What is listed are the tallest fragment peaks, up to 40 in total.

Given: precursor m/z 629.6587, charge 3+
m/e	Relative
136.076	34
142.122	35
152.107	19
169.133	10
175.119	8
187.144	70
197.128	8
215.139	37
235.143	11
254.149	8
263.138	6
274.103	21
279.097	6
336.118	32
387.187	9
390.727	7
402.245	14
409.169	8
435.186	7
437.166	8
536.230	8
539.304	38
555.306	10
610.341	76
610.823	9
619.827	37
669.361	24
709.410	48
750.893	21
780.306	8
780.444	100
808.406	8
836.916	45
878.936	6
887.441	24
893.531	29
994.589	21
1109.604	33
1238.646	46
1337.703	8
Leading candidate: LTGDYVEDTIAVAHNLR
Chance of being right: 99%
Other candidates: nothing close
PTMs: none; Elemental formula: C82H131N23O28; Theoretical neutral mass: 1885.9534 Da; Error: +0.5 ppm; Backbone bonds with an ion: 14 of 16; Precursor neutral mass: 1885.954 Da; Stretches of unproven order: D8-T9, N15-L16
Marked peaks:
mz,ion
780.44,y7
610.34,y5
187.14,a2
709.41,y6
1238.65,y11
836.92,y15²⁺
539.30,y4
619.83,y11²⁺
215.14,b2
136.08,Imm-Y
1109.60,y10
336.12,int GDY
893.53,y8
887.44,y16²⁺
669.36,y12²⁺
274.10,int TGD
750.89,y13²⁺
402.25,y3
235.14,int YV-CO
555.31,y10²⁺
387.19,b4
610.82,y11-H2O²⁺
808.41,y14²⁺
197.13,b2-H2O
437.17,int TGDY
1337.70,y12
254.15,b3-H2O
175.12,y1
435.19,int GDYV
390.73,y7²⁺
263.14,int YV
279.10,int DY

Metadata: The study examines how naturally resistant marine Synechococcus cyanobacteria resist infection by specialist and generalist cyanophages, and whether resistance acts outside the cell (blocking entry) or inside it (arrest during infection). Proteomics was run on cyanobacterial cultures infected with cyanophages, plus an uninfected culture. Sample conditions: organism: Synechococcus; treatment: cyanophage infection. Protease used: trypsin. MS2 spectra: HCD, acquired on Q Exactive.